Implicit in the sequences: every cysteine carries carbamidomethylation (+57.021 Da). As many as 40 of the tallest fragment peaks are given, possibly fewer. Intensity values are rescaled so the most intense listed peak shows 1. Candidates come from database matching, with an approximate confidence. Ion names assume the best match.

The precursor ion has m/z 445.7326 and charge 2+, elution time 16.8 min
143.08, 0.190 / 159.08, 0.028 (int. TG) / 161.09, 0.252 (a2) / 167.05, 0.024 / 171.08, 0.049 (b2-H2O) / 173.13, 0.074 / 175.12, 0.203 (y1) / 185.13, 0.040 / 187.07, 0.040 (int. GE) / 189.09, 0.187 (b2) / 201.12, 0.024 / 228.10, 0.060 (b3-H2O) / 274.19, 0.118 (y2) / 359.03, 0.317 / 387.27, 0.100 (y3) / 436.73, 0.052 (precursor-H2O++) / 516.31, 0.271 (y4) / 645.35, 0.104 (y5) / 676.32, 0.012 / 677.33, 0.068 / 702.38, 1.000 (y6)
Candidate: STGEQ(+0.98)IVR
Certainty: confident
Calculated mass: 889.4505 Da | Mass error: +0.2 ppm

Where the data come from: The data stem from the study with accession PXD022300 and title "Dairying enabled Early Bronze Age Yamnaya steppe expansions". The protease used was trypsin. Acquisition was done on Q Exactive HF.